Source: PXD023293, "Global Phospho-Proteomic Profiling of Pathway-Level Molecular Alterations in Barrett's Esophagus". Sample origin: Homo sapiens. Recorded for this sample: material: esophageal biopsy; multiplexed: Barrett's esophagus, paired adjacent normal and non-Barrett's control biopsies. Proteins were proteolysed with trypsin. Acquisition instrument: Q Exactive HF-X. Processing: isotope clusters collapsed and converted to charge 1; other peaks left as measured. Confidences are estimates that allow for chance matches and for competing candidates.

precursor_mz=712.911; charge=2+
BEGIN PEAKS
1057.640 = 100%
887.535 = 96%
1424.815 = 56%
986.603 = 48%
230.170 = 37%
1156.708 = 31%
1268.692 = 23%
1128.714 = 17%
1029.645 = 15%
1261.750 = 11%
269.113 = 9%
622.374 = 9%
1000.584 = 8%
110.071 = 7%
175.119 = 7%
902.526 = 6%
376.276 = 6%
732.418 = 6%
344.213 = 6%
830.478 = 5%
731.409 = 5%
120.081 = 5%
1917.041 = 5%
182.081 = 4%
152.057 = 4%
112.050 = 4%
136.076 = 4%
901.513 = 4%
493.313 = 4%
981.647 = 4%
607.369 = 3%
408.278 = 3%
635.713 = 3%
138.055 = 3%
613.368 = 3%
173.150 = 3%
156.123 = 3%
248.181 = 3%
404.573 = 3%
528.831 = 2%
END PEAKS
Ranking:
1. [TMT6plex]-NAK[TMT6plex]DVAVSY, firm, 99%
Explained intensity: 76%
Bond coverage: 6 of 8
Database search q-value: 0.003
Observed mass: 1423.807 Da
Stretches of unproven order: A2-D4
Peak assignments: {"136.076": "immonium Y", "182.081": "y1", "230.170": "intact tag", "269.113": "y2", "344.213": "b1", "613.368": "b8-H2O^2", "622.374": "b8^2", "887.535": "b4", "986.603": "b5", "1029.645": "a6", "1057.640": "b6", "1128.714": "a7", "1156.708": "b7", "1424.815": "precursor"}